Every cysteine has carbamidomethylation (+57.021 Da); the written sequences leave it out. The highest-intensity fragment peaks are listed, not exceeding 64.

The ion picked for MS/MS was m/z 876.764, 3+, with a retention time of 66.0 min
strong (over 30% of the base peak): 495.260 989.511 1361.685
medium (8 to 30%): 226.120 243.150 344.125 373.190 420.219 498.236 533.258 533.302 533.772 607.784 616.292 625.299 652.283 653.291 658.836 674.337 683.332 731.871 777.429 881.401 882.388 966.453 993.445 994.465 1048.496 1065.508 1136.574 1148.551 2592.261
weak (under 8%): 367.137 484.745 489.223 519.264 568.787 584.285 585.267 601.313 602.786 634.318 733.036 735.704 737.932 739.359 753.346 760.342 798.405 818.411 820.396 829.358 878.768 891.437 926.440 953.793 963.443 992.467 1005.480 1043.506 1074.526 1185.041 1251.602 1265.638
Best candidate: (+27.99)-GHSGWVTQIATTPQFPDMILSASR
Probability correct: 35%
Also possible: GHS(+27.99)GWVTQIATTPQFPDMILSASR 30%
These differ only in where the modification sits.
Assignments (first sequence): 1361.69 is y12; 989.51 is y9; 495.26 is y9^2; 994.47 is b9; 1148.55 is b21^2; 625.30 is b12-H2O^2; 1136.57 is y10; 731.87 is y13^2; 881.40 is b8; 226.12 is PQ internal; 533.30 is y5; 1048.50 is b19^2; 420.22 is y4; 344.13 is PDM internal; 777.43 is y7; 652.28 is b6; 1065.51 is b10; 533.26 is b10^2; 568.79 is y10^2; 820.40 is b15^2; 926.44 is b17^2; 489.22 is b9-NH3^2; 367.14 is b4; 585.27 is PQFPD internal

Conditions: Recorded for this sample: extract: PBS wash with protease inhibitors. The proteins were cleaved with trypsin. Acquisition instrument: timsTOF Pro.